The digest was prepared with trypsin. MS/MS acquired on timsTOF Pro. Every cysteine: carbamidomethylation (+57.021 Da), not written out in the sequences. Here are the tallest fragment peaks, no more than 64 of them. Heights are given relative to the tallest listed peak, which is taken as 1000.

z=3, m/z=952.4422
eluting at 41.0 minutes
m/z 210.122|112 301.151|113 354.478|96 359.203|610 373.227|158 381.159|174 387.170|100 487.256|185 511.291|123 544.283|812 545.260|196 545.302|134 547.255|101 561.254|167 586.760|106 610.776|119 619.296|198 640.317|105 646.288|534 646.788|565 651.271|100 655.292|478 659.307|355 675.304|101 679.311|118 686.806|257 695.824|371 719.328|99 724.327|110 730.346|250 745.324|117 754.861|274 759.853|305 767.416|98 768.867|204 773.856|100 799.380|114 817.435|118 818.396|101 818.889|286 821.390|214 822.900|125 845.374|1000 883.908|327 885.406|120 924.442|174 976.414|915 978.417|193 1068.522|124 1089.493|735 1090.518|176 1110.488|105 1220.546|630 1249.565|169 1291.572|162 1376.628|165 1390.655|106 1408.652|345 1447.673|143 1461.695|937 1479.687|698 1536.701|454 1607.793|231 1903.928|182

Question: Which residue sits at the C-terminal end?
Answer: R = arginine.

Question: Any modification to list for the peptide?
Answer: None to report.

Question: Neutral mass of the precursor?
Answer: 2854.305 Da = 3 × (m/z − 1.00728).

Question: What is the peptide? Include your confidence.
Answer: TPLEHGGETWNSVAGVMLMDADGQPSR
How sure: secure, 99%

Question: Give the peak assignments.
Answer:
  845.37 y8
  1461.70 b14-H2O
  976.41 y9
  544.28 y5
  1089.49 y10
  1479.69 b14
  1220.55 y11
  359.20 y3
  646.79 b12-NH3^2+
  646.29 b12-H2O^2+
  655.29 b12^2+
  1536.70 b15
  695.82 b13-H2O^2+
  659.31 y6
  1408.65 b13
  883.91 b17^2+
  759.85 b15-H2O^2+
  730.35 y7
  821.39 b8
  768.87 b15^2+
  545.26 y10^2+
  487.26 y4
  1376.63 y13
  1291.57 b12-H2O
  1447.67 y14
  610.78 y11^2+
  301.15 internal NSV
  724.33 y14^2+
  1390.66 b13-H2O
  818.40 b16^2+
  773.86 y15^2+